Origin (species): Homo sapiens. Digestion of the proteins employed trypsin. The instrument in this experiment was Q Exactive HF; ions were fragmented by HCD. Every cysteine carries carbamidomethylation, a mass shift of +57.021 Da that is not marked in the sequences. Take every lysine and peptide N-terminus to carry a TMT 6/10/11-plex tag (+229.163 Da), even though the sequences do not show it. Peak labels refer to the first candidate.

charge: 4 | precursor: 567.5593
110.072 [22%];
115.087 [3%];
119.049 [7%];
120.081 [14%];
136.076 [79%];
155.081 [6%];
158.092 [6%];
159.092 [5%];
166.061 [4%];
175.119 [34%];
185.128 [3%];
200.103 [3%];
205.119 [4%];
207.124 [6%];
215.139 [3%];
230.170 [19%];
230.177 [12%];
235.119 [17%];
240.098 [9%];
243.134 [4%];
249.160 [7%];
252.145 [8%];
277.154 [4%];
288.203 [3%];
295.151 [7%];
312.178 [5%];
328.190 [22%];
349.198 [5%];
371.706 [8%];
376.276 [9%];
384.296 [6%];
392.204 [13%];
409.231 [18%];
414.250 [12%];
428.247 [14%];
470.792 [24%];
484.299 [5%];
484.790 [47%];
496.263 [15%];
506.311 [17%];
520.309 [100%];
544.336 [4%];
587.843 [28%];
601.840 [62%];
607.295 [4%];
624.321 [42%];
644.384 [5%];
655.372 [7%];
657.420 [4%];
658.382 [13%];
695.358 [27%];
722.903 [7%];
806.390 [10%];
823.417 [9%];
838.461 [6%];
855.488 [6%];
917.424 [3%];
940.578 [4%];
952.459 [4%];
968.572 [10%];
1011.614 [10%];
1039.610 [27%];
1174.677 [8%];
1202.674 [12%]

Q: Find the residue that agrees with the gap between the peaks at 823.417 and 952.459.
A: Between the peaks lies a gap of 129.042, matching glutamate (E), for which the residue mass is 129.043.

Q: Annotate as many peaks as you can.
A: 175.119 [y1], 312.178 [y2], 409.231 [y3], 205.119 [y3^2], 496.263 [y4], 624.321 [y6], 695.358 [y7], 823.417 [y8], 952.459 [y9], 655.372 [b4], 328.190 [b4^2], 371.706 [b5^2], 855.488 [b6], 428.247 [b6^2], 968.572 [b7], 484.790 [b7^2], 1039.610 [b8], 520.309 [b8^2], 1202.674 [b9], 601.840 [b9^2], 658.382 [b10^2], 722.903 [b11^2], 158.092 [y1-17], 295.151 [y2-17], 392.204 [y3-17], 607.295 [y6-17], 806.390 [y8-17], 838.461 [b6-17], 940.578 [a7], 1011.614 [a8], 1174.677 [a9], 185.128 [int(LA)], 200.103 [int(QA)], 207.124 [int(PH-28)], 215.139 [int(LE-28)], 235.119 [int(PH)], 243.134 [int(LE)], 249.160 [int(YL-28)], 277.154 [int(YL)], 110.072 [immonium H], 136.076 [immonium Y], 230.170 [whole tag]

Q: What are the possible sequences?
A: GRPDSLLAYLEQAGASPHR (confident)

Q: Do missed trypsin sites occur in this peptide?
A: No missed cleavages.

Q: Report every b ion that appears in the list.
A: b4, b5, b6, b7, b8, b9, b10 and b11.

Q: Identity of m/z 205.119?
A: At m/z 205.119 the ion is y3^2, which denotes the last 3 residues (PHR), charge 2+.

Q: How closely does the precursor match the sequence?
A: Theoretical m/z = 567.5578, thus error = +2.6 ppm.